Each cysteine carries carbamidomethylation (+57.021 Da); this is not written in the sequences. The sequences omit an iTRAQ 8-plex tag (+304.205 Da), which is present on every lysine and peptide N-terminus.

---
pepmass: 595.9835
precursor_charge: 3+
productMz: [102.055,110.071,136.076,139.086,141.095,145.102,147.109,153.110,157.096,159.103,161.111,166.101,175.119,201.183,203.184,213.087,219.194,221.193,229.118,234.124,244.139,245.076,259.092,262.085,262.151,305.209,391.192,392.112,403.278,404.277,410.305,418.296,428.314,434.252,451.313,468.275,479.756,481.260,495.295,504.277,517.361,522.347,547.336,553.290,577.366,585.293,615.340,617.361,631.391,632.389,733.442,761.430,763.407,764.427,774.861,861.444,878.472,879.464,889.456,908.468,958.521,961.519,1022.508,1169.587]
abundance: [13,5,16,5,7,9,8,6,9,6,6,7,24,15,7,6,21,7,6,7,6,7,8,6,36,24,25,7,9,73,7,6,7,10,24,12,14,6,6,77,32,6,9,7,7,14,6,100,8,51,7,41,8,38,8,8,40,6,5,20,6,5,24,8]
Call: VLDEM(ox)NFLLESR
ID confidence: confident
Modified residues: oxidation on M5
Formula: C71[13C]7H128N19[15N]O25S
Error: +0.1 ppm
Backbone bonds with an ion: 11 of 11
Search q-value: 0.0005
Measured neutral mass: 1784.929 Da
Residues whose order the peaks leave open: none
Ion assignments: 175.119: y1 | 262.151: y2 | 391.192: y3 | 504.277: y4 | 617.361: y5 | 764.427: y6 | 878.472: y7 | 404.277: b1 | 517.361: b2 | 632.389: b3 | 761.430: b4 | 908.468: b5 | 1022.508: b6 | 1169.587: b7 | 244.139: y2-H2O | 861.444: y7-NH3 | 733.442: a4 | 229.118: int(LD) | 245.076: int(DE) | 262.085: int(M(ox)N) | 392.112: int(DEM(ox)) | 102.055: Imm-E | 305.209: tag ion

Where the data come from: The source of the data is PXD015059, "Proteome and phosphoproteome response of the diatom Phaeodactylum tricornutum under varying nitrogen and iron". The origin of the sample is Phaeodactylum tricornutum. Conditions of this sample: material: cells. Cleavage enzyme: trypsin. Mass spectrometer: LTQ Orbitrap Velos.